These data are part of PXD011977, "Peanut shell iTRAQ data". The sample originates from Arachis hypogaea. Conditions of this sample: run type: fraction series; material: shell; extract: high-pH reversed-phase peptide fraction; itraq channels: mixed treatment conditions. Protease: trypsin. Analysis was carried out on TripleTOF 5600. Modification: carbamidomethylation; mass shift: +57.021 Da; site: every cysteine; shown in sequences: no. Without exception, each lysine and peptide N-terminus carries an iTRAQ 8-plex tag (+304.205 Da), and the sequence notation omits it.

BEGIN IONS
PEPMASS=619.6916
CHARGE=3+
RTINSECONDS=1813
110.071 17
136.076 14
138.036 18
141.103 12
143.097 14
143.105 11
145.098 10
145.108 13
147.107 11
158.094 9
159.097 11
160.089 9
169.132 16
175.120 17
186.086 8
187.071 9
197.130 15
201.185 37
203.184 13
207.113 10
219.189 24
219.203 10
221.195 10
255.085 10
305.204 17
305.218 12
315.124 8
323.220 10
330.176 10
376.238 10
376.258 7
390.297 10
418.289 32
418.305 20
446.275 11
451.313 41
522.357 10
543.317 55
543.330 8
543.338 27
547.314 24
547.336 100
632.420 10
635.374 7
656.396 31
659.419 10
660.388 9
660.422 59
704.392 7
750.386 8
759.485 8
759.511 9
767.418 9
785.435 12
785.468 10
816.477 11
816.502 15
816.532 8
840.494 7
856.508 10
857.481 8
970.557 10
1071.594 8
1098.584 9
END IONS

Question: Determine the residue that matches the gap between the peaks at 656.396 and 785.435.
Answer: gap=129.039; residue=glutamate (E); residue mass=129.043

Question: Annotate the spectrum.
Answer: 175.120 y1, 446.275 y4, 543.330 y5, 656.396 y6, 785.435 y7, 1098.584 y11, 418.289 b1, 547.336 b2, 660.422 b3, 759.485 b4, 816.502 b5, 158.094 y1-NH3, 330.176 y3-NH3, 390.297 a1, 632.420 a3

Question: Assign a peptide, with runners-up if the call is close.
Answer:
* IEIVGANAELPVTAR	0.99